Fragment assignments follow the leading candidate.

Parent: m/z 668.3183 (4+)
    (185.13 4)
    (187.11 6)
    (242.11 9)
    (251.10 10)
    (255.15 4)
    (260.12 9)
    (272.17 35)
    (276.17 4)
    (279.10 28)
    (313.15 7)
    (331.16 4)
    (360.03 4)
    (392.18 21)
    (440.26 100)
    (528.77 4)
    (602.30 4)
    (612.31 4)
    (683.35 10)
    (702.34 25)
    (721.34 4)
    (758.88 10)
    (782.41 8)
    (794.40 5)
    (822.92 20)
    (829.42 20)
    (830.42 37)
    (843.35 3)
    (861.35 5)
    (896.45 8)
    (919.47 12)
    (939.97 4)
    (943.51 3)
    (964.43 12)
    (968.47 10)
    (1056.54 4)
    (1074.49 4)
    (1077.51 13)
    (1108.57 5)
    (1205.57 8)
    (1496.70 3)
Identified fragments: y2 +PR 272.17 | y4 +PA 440.26 | y6 +GD 612.31 | y7 +A 683.35 | y8 +V 782.41 | y9 +H 919.47 | y10++ +H 528.77 | y11++ +F 602.30 | y13++ +AE 702.34 | y14++ +I 758.88 | y15++ +A 794.40 | y16++ +G 822.92 | y17++ +F 896.45 | y18++ +S 939.97 | y19++ +G 968.47 | y21++ +SM 1077.51 | b3 +TGT 260.12 | b4 +A 331.16 | y2-NH3 255.15 | b3-H2O 242.11 | b4-H2O 313.15 | b9-H2O 861.35 | int(AI) 185.13
Call: TGTAWSMGSFGAIAEFHHVAGDPAPR (99%)
Modifications: none
Intensity explained: 64%
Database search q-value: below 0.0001
Protein's organism: Paracoccus denitrificans
Residues whose order the peaks leave open: T1-T3, S6-M7, A14-E15, G21-D22, P23-A24, P25-R26

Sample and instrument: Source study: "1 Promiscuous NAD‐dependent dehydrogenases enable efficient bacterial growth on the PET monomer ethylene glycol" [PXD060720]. The origin of the sample is Paracoccus denitrificans SD1. Protease used: trypsin. Fragmentation was carried out by HCD, with Orbitrap Exploris 480 as the instrument.